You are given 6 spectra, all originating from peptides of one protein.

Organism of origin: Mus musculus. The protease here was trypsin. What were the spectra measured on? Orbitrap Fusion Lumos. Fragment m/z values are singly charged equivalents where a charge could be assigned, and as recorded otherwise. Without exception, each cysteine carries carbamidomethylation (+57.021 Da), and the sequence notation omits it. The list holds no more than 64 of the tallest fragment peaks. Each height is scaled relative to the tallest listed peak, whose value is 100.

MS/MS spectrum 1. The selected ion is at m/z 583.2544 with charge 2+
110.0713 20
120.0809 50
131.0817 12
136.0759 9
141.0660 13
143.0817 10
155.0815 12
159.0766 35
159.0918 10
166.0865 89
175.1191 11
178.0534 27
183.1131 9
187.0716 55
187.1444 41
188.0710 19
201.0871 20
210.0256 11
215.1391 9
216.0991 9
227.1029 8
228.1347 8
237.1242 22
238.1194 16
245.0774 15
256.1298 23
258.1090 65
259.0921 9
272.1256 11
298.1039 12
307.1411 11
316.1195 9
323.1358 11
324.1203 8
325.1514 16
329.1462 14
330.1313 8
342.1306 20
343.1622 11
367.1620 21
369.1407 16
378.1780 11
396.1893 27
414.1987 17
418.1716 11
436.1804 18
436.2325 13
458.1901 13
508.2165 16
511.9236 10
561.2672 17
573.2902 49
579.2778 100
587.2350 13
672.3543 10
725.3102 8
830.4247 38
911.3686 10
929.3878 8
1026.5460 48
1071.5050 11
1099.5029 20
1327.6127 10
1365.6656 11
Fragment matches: y1 +F 166.09; y2 +A 237.12; y6 579.28; b2 +GE 187.07; b3 +A 258.11; b4 +A 329.15; b5 +E 458.19; b6 +E 587.24; b10 929.39; y6-H2O 561.27; b10-H2O 911.37; a2 159.08; internal-PGT-H2O 238.12; internal-PGT 256.13; internal-EAA 272.13; internal-AEE 330.13; internal-PGTS 343.16; internal-PGTSA 414.20; imm F 120.08
Peptide call: GEAAEEPGTSAF (firm)

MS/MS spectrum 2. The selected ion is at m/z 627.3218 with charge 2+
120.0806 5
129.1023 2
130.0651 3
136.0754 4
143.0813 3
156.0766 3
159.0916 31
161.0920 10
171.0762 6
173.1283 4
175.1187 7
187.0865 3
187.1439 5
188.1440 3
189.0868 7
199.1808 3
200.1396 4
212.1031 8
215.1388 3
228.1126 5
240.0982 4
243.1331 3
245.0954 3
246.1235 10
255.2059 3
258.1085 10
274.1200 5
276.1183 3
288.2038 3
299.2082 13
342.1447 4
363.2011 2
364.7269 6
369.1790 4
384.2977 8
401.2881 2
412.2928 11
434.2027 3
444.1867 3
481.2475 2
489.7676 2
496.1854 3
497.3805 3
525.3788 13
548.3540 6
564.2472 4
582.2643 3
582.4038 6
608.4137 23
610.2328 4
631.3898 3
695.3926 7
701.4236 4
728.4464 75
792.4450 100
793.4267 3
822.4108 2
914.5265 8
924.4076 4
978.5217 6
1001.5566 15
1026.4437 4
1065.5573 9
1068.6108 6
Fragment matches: y1 +R 175.12; y2 +L 288.20; y3 +L 401.29; y4 +F 548.35; y5 +M[Oxidation] 695.39; y6 +P 792.45; y7 +W 978.52; y7 2+ 489.77; y8 +S 1065.56; b2 +TS 189.09; b3 +S 276.12; y5-CH4SO 631.39; y6-CH4SO 728.45; y7-CH4SO 914.53; y7-NH3 2+ 481.25; y8-CH4SO 1001.56; b2-H2O 171.08; b3-H2O 258.11; b4-H2O 444.19; a2 161.09; internal-PM[Oxidation] 245.10; internal-SW-CO 246.12; internal-SW 274.12; imm F 120.08; imm W 159.09
Peptide call: TSSWPM[Oxidation]FLLR (firm)

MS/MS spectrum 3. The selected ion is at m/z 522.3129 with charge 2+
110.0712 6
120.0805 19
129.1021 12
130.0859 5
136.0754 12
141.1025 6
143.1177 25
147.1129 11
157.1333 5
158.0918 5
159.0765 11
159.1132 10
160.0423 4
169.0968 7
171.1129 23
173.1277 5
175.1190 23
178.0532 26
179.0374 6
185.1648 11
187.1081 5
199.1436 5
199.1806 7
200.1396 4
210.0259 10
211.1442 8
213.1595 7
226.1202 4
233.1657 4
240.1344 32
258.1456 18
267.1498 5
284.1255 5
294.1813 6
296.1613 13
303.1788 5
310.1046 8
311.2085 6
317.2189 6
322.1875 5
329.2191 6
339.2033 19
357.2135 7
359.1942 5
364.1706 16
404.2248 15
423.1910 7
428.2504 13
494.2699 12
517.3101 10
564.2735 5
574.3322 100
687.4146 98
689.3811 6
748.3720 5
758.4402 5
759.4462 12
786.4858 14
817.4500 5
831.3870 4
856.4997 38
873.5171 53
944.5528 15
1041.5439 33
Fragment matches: y1 +R 175.12; y3 +GA 303.18; y4 +T 404.22; y5 +I 517.31; y6 +G 574.33; y7 +I 687.41; y8 +V 786.49; y9 +S 873.52; y10 +A 944.55; b2 +VA 171.11; b3 +S 258.15; b4 +V 357.21; y1-NH3 158.09; b3-H2O 240.13; b4-H2O 339.20; a2 143.12; a4 329.22; internal-AS 159.08; internal-SV-CO 159.11; internal-SV-H2O 169.10; internal-VI-CO 185.16; internal-SV 187.11; internal-VI 213.16
Peptide call: VASVIGITGAR (firm)

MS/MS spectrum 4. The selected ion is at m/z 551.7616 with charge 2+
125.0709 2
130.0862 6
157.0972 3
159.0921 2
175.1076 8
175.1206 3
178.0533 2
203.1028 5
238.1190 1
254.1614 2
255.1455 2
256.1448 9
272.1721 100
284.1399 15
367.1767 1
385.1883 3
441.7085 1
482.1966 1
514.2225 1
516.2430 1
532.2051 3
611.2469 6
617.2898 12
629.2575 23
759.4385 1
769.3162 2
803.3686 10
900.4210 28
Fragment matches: y1 +R 175.12; y2 +P 272.17; y4 +ED 516.24; y5 +T 617.29; y6 +W 803.37; y7 +P 900.42; b2 +TT 203.10; y2-H2O 254.16; y2-NH3 255.15; y7-H2O 2+ 441.71; a2 175.11; internal-PW-CO 256.14; internal-PW 284.14; internal-TPW-H2O 367.18; internal-TPW 385.19; internal-WTED 532.21; internal-PWTED 629.26; imm W 159.09
Peptide call: TTPWTEDPR (firm)

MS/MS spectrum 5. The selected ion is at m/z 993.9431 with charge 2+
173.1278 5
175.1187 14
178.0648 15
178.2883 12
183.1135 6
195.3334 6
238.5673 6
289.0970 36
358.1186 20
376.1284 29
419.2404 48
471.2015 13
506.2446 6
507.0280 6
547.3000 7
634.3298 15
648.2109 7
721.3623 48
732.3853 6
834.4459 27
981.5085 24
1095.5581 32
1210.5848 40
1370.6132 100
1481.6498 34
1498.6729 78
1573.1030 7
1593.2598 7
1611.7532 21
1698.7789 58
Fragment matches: y1 +R 175.12; y3 +PF 419.24; y4 +Q 547.30; y5 +S 634.33; y6 +S 721.36; y7 +L 834.45; y8 +F 981.51; y9 +N 1095.56; y10 +D 1210.58; y11 +C 1370.61; y12 +Q 1498.67; y13 +L 1611.75; y14 +S 1698.78; b2 +CQ 289.10; b3 +S 376.13; y12-NH3 1481.65; b3-H2O 358.12; b4-H2O 471.20
Peptide call: CQSLQCDNFLSSQPFR (firm)

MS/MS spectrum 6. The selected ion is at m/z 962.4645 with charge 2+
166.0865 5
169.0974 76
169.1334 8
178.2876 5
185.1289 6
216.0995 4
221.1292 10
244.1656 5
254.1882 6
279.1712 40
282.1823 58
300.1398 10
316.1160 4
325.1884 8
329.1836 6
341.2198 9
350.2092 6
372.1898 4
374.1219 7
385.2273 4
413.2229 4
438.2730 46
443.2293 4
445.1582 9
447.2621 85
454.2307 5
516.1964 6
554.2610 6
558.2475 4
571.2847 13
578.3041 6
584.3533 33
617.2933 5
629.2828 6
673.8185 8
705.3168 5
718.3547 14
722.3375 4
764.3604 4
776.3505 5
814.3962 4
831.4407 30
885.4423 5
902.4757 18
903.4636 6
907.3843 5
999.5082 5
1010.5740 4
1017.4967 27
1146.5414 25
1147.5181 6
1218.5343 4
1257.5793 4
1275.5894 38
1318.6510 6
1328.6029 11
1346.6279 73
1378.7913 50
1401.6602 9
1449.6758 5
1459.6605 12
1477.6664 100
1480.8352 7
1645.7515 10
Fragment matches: y1 +F 166.09; y2 +L 279.17; y3 +A 350.21; y4 +P 447.26; y5 +M 578.30; b3 +KDQ 372.19; b4 +A 443.23; b5 +Q 571.28; b6 +F 718.35; b7 +L 831.44; b8 +A 902.48; b9 +D 1017.50; b10 +E 1146.54; b11 +E 1275.59; b12 +A 1346.63; b12 2+ 673.82; b13 +M 1477.67; b15 +PA 1645.75; b5-NH3 554.26; b8-NH3 885.44; b11-H2O 1257.58; b12-H2O 1328.60; b13-H2O 1459.66; a13 1449.68; internal-PA 169.10; internal-LA 185.13; internal-PAL 282.18; internal-AMP 300.14; internal-ADE 316.12; internal-DEE 374.12; internal-MPAL 413.22; internal-ADEE 445.16
Peptide call: KDQAQFLADEEAMPALF (firm)

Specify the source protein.
Scm polycomb group protein like 2 (Scml2, B1AVB3).

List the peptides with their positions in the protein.
VASVIGITGAR (59-69), TSSWPMFLLR (115-124), GEAAEEPGTSAF (272-283), TTPWTEDPR (364-372), KDQAQFLADEEAMPALF (592-608), CQSLQCDNFLSSQPFR (833-848).

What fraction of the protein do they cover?
The protein has 969 residues and they cover 75 of them (8%).